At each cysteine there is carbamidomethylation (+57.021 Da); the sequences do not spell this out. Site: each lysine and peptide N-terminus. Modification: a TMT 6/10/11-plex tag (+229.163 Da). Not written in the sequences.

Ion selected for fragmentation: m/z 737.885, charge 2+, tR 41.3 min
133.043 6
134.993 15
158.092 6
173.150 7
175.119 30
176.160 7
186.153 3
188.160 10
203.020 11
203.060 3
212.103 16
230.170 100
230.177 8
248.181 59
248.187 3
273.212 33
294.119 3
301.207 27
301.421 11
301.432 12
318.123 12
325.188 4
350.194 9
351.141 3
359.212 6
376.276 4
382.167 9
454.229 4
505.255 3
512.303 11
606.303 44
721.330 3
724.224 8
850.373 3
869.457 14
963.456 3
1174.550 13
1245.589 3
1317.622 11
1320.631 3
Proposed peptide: APNLEDTGLCR
How sure: 0.90
PTMs: only the fixed ones
Elemental formula: C58[13C]4H104N17[15N]O21S
Explained intensity: 59%
Bond coverage: 7 of 10
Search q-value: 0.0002
Taxon: Mus musculus
Residues the ladder does not order: P2-N3, G8-C10
Ions assigned: 133.043 -> imm C(cam), 158.092 -> y(1)-NH3, 175.119 -> y(1), 230.170 -> whole tag, 273.212 -> a(1), 301.207 -> b(1), 318.123 -> y(2)-NH3, 325.188 -> int. PNL, 454.229 -> int. PNLE, 505.255 -> y(4), 512.303 -> b(3), 606.303 -> y(5), 721.330 -> y(6), 850.373 -> y(7), 869.457 -> b(6), 963.456 -> y(8), 1174.550 -> y(10)

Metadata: This sample is of Mus musculus origin. Insoluble proteome of hippocampus from 12-month-old wild-type and N40K transgenic mice (splicing-related Alzheimer's disease model) was profiled to find protein changes in insoluble fractions. Samples were TMT-multiplexed and fractionated by basic pH reverse-phase chromatography before LC-MS/MS. Recorded for this sample: run type: fraction series; material: hippocampus; time: 12 months of age; extract: RIPA-insoluble fraction (8 M urea, 2% SDS); tmt mix: wild type and N40K transgenic; fraction: 35. The peptides come from proteins digested with trypsin. Precursors were fragmented using HCD; instrument: Q Exactive HF.